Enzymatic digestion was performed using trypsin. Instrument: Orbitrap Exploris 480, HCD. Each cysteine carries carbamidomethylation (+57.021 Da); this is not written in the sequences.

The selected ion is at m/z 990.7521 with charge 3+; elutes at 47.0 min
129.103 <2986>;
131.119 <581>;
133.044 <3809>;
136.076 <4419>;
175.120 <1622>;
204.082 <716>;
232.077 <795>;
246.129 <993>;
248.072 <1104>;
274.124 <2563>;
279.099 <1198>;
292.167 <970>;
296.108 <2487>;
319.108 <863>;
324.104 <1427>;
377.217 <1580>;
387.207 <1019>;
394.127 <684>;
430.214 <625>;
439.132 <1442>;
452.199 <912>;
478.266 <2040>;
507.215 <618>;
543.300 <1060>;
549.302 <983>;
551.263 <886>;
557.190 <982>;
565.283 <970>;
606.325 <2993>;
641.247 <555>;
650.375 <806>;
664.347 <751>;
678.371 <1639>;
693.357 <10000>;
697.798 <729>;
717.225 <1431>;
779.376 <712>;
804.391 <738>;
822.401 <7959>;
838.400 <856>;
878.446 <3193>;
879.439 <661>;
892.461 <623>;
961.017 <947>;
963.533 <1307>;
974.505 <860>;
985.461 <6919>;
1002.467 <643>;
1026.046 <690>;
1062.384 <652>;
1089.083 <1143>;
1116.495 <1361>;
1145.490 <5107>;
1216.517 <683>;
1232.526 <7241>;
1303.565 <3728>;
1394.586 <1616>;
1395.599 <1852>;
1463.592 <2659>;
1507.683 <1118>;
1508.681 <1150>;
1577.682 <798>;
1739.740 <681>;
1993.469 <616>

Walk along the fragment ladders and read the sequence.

Neutral mass 2969.234 Da (precursor m/z 990.7521, 3+).

y series, read from the C-terminus, starting from water plus a proton (19.018):
y1 175.120: +156.102 = R
y3 377.217: +202.097 = a gap (could be A + M, or T + T, in either order)
y4 478.266: +101.049 = T
y5 549.302: +71.036 = A
y6 606.325: +57.023 = G
y7 693.357: +87.032 = S
y8 822.401: +129.044 = E
y9 985.461: +163.060 = Y
y10 1145.490: +160.029 = C(+57.02)
y11 1232.526: +87.036 = S
y12 1303.565: +71.039 = A
y13 1463.592: +160.027 = C(+57.02)
Gap between the last y ion and the whole peptide (MH+): 1506.65 = residues left unassigned

In the b series, reading runs from the N-terminus and begins at a proton (1.007):
b2 292.167: +291.160 = a gap (could be K + Y, in either order)
b3 452.199: +160.032 = C(+57.02)
b4 565.283: +113.084 = L/I
b5 678.371: +113.088 = L/I
b6 838.400: +160.029 = C(+57.02)
b8 1116.495: +278.095 = a gap (could be D + Y, or F + M, or M + M(+15.99), in either order)
b10 1394.586: +278.091 = a gap (could be D + Y, or F + M, or M + M(+15.99), in either order)
b11 1507.683: +113.097 = L/I

From these steps alone: <291.160>CLLC<278.095><278.091>LCASCYESGAT<202.097>R. L stands for leucine or isoleucine, which have the same mass.

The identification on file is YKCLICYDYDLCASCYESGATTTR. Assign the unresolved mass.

The gap of 291.160 is YK, calculated 291.158.
The gap of 278.095 is YD, calculated 278.090.
The gap of 278.091 is YD, calculated 278.090.
The gap of 202.097 is TT, calculated 202.095.
Total: 2969.234 Da calculated, 2969.234 Da from the precursor.

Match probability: 99%
Labelled peaks:
133.04 → imm(C(cam))
136.08 → imm(Y)
175.12 → y_1
204.08 → CA-CO internal
232.08 → CA internal
246.13 → CL-CO internal
248.07 → SC internal
274.12 → CL internal
279.10 → YD internal
292.17 → b_2
296.11 → CY-CO internal
319.11 → CAS internal
324.10 → CY internal
377.22 → y_3
387.21 → CLI internal
394.13 → DYD internal
439.13 → CYD internal
452.20 → b_3
478.27 → y_4
507.22 → DYDL internal
549.30 → y_5
557.19 → YDYD internal
565.28 → b_4
606.33 → y_6
650.38 → a_5
678.37 → b_5
693.36 → y_7
697.80 → b_10 2+
804.39 → y_8-H2O
822.40 → y_8
838.40 → b_6
985.46 → y_9
1116.50 → b_8
1145.49 → y_10
1232.53 → y_11
1303.57 → y_12
1394.59 → b_10
1395.60 → y_23-NH3 2+
1463.59 → y_13
1507.68 → b_11
1508.68 → b_11 isotope